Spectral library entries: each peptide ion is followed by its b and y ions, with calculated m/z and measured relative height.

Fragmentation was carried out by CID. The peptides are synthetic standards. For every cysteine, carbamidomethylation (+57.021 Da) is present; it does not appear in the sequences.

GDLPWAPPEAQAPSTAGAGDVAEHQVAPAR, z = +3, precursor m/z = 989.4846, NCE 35
286.140 → 1 <b3>
343.209 → 1 <y3>
383.193 → 1 <b4>
414.246 → 1 <y4>
454.241 → 1 <y8++>
513.314 → 1 <y5>
539.294 → 1 <y10++>
569.272 → 1 <b5>
625.318 → 1 <y12++>
640.309 → 10 <b6>
641.373 → 3 <y6>
689.347 → 1 <y14++>
737.362 → 1 <b7>
775.390 → 1 <y16++>
778.432 → 1 <y7>
834.414 → 1 <b8>
867.432 → 1 <y18++>
902.950 → 1 <y19++>
907.474 → 1 <y8>
963.457 → 1 <b9>
966.980 → 2 <y20++>
978.512 → 1 <y9>
1002.498 → 1 <y21++>
1034.494 → 1 <b10>
1077.580 → 1 <y10>
1115.546 → 2 <y23++>
1162.553 → 1 <b11>
1164.072 → 100 <y24++>
1192.607 → 1 <y11>
1199.591 → 8 <y25++>
1227.570 → 1 <b25++>
1233.590 → 1 <b12>
1249.628 → 1 <y12>
1277.104 → 1 <b26++>
1292.631 → 1 <y26++>
1312.622 → 1 <b27++>
1320.666 → 1 <y13>
1330.643 → 1 <b13>
1341.157 → 1 <y27++>
1361.149 → 1 <b28++>
1377.687 → 1 <y14>
1396.667 → 1 <b29++>
1397.699 → 1 <y28++>
1448.724 → 1 <y15>
1518.722 → 1 <b15>
1549.772 → 1 <y16>
1589.759 → 1 <b16>
1717.818 → 1 <b18>
1733.857 → 1 <y18>
1804.894 → 1 <y19>

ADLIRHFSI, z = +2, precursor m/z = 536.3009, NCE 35
187.071 → 1 <b2>
219.134 → 12 <y2>
252.134 → 1 <y4++>
285.174 → 3 <b5++>
300.155 → 13 <b3>
330.185 → 2 <y5++>
353.703 → 10 <b6++>
366.202 → 6 <y3>
386.727 → 9 <y6++>
413.239 → 33 <b4>
427.238 → 56 <b7++>
443.269 → 90 <y7++>
470.754 → 100 <b8++>
500.782 → 13 <y8++>
503.261 → 10 <y4>
569.341 → 14 <b5>
659.362 → 28 <y5>
706.399 → 49 <b6>
772.446 → 16 <y6>
853.468 → 17 <b7>
885.531 → 4 <y7>
940.500 → 2 <b8>
1000.557 → 1 <y8>

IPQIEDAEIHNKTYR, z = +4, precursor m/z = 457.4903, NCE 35
175.119 → 2 <y1>
211.144 → 3 <b2>
220.119 → 2 <y3++>
273.480 → 1 <y6+++>
284.166 → 1 <y4++>
311.175 → 5 <y7+++>
338.182 → 2 <y2>
339.203 → 6 <b3>
341.188 → 3 <y5++>
354.189 → 2 <y8+++>
377.868 → 22 <y9+++>
409.717 → 11 <y6++>
416.211 → 8 <y10+++>
439.230 → 14 <y3>
452.287 → 5 <b4>
463.577 → 1 <b12+++>
466.259 → 14 <y7++>
497.260 → 3 <b13+++>
530.780 → 15 <y8++>
539.606 → 4 <y13+++>
551.614 → 1 <b14+++>
566.299 → 30 <y9++>
571.957 → 100 <y14+++>
573.793 → 19 <b10++>
581.329 → 5 <b5>
623.812 → 23 <y10++>
681.368 → 3 <y5>
688.334 → 4 <y11++>
696.356 → 12 <b6>
744.876 → 2 <y12++>
745.386 → 4 <b13++>
767.393 → 3 <b7>
808.905 → 1 <y13++>
818.427 → 4 <y6>
826.918 → 1 <b14++>
857.431 → 1 <y14++>
896.436 → 2 <b8>
931.511 → 1 <y7>
1009.520 → 1 <b9>
1060.553 → 1 <y8>

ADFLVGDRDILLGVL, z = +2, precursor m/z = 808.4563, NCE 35
231.170 → 1 <y2>
288.192 → 2 <y3>
334.140 → 1 <b3>
401.276 → 5 <y4>
437.725 → 1 <b8++>
447.224 → 1 <b4>
495.238 → 1 <b9++>
507.303 → 1 <y9++>
514.360 → 5 <y5>
535.814 → 1 <y10++>
546.292 → 2 <b5>
551.780 → 1 <b10++>
585.348 → 1 <y11++>
603.314 → 1 <b6>
608.322 → 10 <b11++>
627.444 → 2 <y6>
641.890 → 1 <y12++>
664.864 → 20 <b12++>
693.375 → 87 <b13++>
715.424 → 1 <y13++>
718.341 → 1 <b7>
742.909 → 100 <b14++>
874.442 → 2 <b8>
898.572 → 1 <y8>
989.469 → 2 <b9>
1013.599 → 1 <y9>
1070.620 → 6 <y10>
1102.553 → 17 <b10>
1169.689 → 2 <y11>
1215.637 → 21 <b11>
1282.773 → 1 <y12>
1328.721 → 22 <b12>
1385.742 → 8 <b13>
1484.811 → 1 <b14>

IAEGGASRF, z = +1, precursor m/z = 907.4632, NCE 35
314.171 → 1 <b3>
322.187 → 1 <y2>
371.193 → 1 <b4>
409.219 → 1 <y3>
428.214 → 1 <b5>
480.257 → 2 <y4>
499.251 → 3 <b6>
537.278 → 2 <y5>
586.283 → 1 <b7>
594.299 → 100 <y6>
723.342 → 3 <y7>
742.384 → 28 <b8>
794.379 → 3 <y8>

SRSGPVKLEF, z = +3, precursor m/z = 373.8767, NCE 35
166.086 → 22 <y1>
166.090 → 22 <b3++>
194.601 → 1 <b4++>
243.127 → 10 <b5++>
244.140 → 2 <b2>
268.658 → 1 <y4++>
292.661 → 8 <b6++>
295.129 → 1 <y2>
318.192 → 3 <y5++>
331.172 → 1 <b3>
366.718 → 3 <y6++>
388.194 → 5 <b4>
408.213 → 2 <y3>
413.251 → 3 <b8++>
438.745 → 1 <y8++>
477.772 → 100 <b9++>
485.247 → 2 <b5>
536.308 → 6 <y4>
584.315 → 3 <b6>
635.376 → 3 <y5>
712.410 → 1 <b7>
732.429 → 1 <y6>
825.494 → 1 <b8>
876.483 → 1 <y8>

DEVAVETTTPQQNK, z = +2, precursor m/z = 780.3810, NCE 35
245.077 → 3 <b2>
261.156 → 2 <y2>
344.145 → 10 <b3>
389.214 → 3 <y3>
415.182 → 11 <b4>
514.251 → 19 <b5>
517.273 → 2 <y4>
523.759 → 1 <y9++>
573.293 → 1 <y10++>
608.812 → 2 <y11++>
614.326 → 100 <y5>
643.293 → 15 <b6>
658.346 → 8 <y12++>
715.373 → 43 <y6>
722.868 → 1 <y13++>
744.341 → 16 <b7>
816.421 → 17 <y7>
845.389 → 17 <b8>
917.469 → 27 <y8>
946.436 → 28 <b9>
1043.489 → 1 <b10>
1046.511 → 44 <y9>
1145.580 → 13 <y10>
1171.548 → 6 <b11>
1216.617 → 10 <y11>
1299.606 → 6 <b12>
1315.685 → 1 <y12>
1413.649 → 4 <b13>

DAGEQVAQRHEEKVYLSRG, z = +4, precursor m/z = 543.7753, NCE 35
160.090 → 1 <y3++>
187.071 → 8 <b2>
232.140 → 1 <y2>
244.093 → 3 <b3>
298.164 → 1 <y5++>
319.172 → 4 <y3>
347.698 → 2 <y6++>
373.135 → 2 <b4>
406.547 → 1 <y10+++>
407.858 → 1 <b11+++>
411.745 → 2 <y7++>
432.257 → 8 <y4>
450.873 → 2 <b12+++>
458.581 → 3 <y11+++>
476.267 → 4 <y8++>
493.571 → 5 <b13+++>
501.194 → 4 <b5>
501.267 → 4 <y12+++>
524.946 → 28 <y13+++>
526.594 → 17 <b14+++>
557.969 → 14 <y14+++>
580.948 → 2 <b15+++>
595.320 → 19 <y5>
600.262 → 2 <b6>
600.655 → 43 <y15+++>
609.317 → 100 <y10++>
611.284 → 3 <b11++>
618.643 → 3 <b16+++>
643.669 → 9 <y16+++>
662.677 → 2 <y17+++>
671.299 → 2 <b7>
686.356 → 6 <y18+++>
687.368 → 4 <y11++>
694.388 → 6 <y6>
699.687 → 1 <b18+++>
739.853 → 8 <b13++>
751.397 → 1 <y12++>
786.916 → 1 <y13++>
789.387 → 3 <b14++>
799.358 → 1 <b8>
822.483 → 1 <y7>
836.450 → 1 <y14++>
870.919 → 1 <b15++>
900.479 → 1 <y15++>
951.526 → 1 <y8>
955.459 → 1 <b9>
965.000 → 1 <y16++>
970.977 → 1 <b17++>
1092.518 → 1 <b10>
1221.561 → 1 <b11>
1350.603 → 1 <b12>

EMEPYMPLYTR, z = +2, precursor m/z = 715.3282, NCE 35
261.090 → 5 <b2>
276.167 → 1 <y2>
325.187 → 1 <y5++>
390.133 → 16 <b3>
439.230 → 4 <y3>
472.239 → 2 <y7++>
487.186 → 1 <b4>
520.765 → 46 <y8++>
552.314 → 1 <y4>
585.287 → 15 <y9++>
649.367 → 76 <y5>
650.249 → 20 <b5>
650.807 → 20 <y10++>
780.407 → 17 <y6>
781.290 → 25 <b6>
943.471 → 4 <y7>
991.426 → 2 <b8>
1040.523 → 100 <y8>
1154.490 → 1 <b9>
1169.566 → 9 <y9>
1255.537 → 1 <b10>

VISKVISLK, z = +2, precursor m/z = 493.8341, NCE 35
147.113 → 3 <y1>
213.160 → 12 <b2>
260.197 → 3 <y2>
264.181 → 1 <b5++>
280.194 → 1 <y5++>
300.192 → 5 <b3>
344.242 → 2 <y6++>
347.229 → 9 <y3>
364.239 → 1 <b7++>
387.758 → 40 <y7++>
420.781 → 1 <b8++>
428.287 → 4 <b4>
444.300 → 31 <y8++>
460.313 → 11 <y4>
527.355 → 4 <b5>
559.381 → 21 <y5>
640.439 → 6 <b6>
687.476 → 10 <y6>
727.471 → 3 <b7>
774.508 → 100 <y7>
840.555 → 8 <b8>
887.592 → 3 <y8>